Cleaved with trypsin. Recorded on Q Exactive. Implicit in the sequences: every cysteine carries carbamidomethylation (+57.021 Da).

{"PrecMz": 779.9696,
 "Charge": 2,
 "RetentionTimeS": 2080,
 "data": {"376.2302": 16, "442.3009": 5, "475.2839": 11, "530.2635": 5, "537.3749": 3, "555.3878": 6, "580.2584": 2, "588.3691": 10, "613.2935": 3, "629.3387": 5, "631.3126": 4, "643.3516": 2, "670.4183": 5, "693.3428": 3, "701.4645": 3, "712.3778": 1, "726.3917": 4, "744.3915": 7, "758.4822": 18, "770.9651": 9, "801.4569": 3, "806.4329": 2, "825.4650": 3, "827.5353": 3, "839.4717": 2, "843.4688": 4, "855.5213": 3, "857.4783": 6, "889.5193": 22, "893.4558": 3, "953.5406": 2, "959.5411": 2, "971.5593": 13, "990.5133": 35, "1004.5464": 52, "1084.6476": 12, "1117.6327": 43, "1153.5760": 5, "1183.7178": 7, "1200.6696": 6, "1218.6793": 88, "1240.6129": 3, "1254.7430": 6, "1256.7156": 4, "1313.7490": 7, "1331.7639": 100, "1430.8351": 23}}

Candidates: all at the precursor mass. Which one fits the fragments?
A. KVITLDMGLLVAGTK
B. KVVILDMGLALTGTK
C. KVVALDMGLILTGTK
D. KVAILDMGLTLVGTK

Answer: A
How many b and y ions match? 18 for A, 3 for B, 3 for C and 3 for D.

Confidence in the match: 99%
Marked peaks:
475.2839 y(5)
588.3691 y(6)
701.4645 y(7)
758.4822 y(8)
889.5193 y(9)
1004.5464 y(10)
1117.6327 y(11)
1218.6793 y(12)
1331.7639 y(13)
1430.8351 y(14)
442.3009 b(4)
555.3878 b(5)
670.4183 b(6)
801.4569 b(7)
971.5593 b(9)
1084.6476 b(10)
1183.7178 b(11)
1254.7430 b(12)
1200.6696 y(12)-H2O
1313.7490 y(13)-H2O
537.3749 b(5)-H2O
953.5406 b(9)-H2O
770.9651 parent-H2O^2